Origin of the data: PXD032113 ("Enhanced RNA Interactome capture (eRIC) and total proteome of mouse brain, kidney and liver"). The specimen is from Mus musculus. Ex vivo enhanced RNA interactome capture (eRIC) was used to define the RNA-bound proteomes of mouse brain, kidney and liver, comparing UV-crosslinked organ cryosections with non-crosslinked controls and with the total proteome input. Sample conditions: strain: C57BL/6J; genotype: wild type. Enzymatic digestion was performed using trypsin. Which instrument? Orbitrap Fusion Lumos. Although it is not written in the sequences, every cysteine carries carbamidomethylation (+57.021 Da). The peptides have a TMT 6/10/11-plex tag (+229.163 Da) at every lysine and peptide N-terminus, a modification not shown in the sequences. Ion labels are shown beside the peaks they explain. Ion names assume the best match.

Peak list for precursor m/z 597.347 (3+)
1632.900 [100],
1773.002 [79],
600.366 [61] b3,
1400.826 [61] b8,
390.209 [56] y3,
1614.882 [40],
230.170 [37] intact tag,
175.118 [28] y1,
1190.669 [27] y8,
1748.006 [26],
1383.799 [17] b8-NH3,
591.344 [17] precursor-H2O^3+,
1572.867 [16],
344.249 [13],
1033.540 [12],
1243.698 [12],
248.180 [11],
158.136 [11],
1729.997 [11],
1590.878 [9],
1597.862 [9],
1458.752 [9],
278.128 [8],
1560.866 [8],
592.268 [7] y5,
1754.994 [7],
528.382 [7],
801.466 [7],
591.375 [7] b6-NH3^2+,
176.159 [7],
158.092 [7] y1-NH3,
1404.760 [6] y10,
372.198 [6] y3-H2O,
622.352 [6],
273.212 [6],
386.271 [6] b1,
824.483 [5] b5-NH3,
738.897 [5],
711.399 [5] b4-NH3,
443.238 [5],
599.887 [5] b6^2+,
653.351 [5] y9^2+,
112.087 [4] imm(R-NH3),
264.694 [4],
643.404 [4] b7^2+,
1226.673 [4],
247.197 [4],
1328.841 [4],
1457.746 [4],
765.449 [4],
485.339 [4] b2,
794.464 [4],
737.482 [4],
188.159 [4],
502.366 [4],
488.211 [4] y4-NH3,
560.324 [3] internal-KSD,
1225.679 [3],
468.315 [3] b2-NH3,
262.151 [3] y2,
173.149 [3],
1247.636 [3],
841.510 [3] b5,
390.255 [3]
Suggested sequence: RVDQLKSDQSR, 99%
Monoisotopic mass: 1789.0212 Da
Backbone bonds with an ion: 9 of 10
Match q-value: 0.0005
Protein's organism: Homo sapiens
Measured neutral mass: 1789.019 Da
Order taken from the database: Q4-L5